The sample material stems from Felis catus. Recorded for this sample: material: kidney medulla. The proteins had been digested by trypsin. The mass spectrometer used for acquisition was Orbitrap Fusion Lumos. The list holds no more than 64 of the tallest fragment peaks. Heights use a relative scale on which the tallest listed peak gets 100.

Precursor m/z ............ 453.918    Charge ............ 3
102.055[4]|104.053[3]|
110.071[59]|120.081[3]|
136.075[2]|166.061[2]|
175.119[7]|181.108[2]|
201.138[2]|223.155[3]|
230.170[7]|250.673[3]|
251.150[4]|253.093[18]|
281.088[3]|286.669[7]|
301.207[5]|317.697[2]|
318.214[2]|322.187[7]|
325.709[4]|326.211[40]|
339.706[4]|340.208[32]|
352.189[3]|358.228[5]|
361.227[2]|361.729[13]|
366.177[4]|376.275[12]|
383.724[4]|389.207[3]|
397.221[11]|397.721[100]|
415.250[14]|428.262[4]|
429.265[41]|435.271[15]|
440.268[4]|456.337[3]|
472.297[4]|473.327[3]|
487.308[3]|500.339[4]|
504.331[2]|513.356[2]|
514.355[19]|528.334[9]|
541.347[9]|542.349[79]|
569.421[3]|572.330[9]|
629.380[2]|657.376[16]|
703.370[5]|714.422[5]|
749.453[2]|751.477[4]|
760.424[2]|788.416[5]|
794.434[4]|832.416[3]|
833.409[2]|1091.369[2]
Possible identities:
#1 [TMT6plex]-QGIEMHLFR [0.99]
Elemental formula: C58[13C]4H99N16[15N]O15S; Theoretical neutral mass: 1358.7332 Da; Bonds covered: 8 of 8; Protein match: Syntrophin beta 2 (SNTB2, A0ABI7WBV6); Measured neutral mass: 1358.732 Da
Marked peaks:
| m/z | ion |
|---|---|
| 102.055 | imm E |
| 104.053 | imm M |
| 110.071 | imm H |
| 120.081 | imm F |
| 175.119 | y1 |
| 230.170 | intact tag |
| 286.669 | y4^2 |
| 322.187 | y2 |
| 352.189 | y5^2 |
| 358.228 | b1 |
| 415.250 | b2 |
| 435.271 | y3 |
| 500.339 | a3 |
| 528.334 | b3 |
| 572.330 | y4 |
| 629.380 | a4 |
| 657.376 | b4 |
| 703.370 | y5 |
| 760.424 | a5 |
| 788.416 | b5 |
| 832.416 | y6 |